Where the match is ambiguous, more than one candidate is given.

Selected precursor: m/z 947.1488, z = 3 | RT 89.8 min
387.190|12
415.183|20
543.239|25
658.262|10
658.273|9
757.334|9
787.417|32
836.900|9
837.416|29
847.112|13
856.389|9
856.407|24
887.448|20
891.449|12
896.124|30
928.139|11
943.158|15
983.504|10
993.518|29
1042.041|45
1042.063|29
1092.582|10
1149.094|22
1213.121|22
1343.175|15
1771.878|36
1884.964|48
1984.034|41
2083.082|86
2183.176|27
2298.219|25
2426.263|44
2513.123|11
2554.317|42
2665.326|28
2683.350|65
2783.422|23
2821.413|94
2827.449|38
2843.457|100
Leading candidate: GVEEQDVVVLVDDHEYLLPIDSIDK
Match confidence: probable, 90%
Precursor error: +2.5 ppm | Intensity explained: 51% | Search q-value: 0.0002 | Observed mass: 2838.425 Da
Peak identities: y18 (2083.082) | y23 (2683.350) | y16 (1884.964) | y18++ (1042.041) | y22 (2554.317) | y17 (1984.034) | y15 (1771.878) | y7 (787.417) | y23-H2O (2665.326) | b5 (543.239) | b8 (856.407) | y20++ (1149.094) | y21++ (1213.121) | b4 (415.183) | a4 (387.190) | y24+++ (928.139) | y17-H2O++ (983.504) | y14++ (836.900) | b7 (757.334) | b6 (658.273)

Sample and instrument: Proteolysis was carried out with trypsin. Analysis was carried out on timsTOF HT.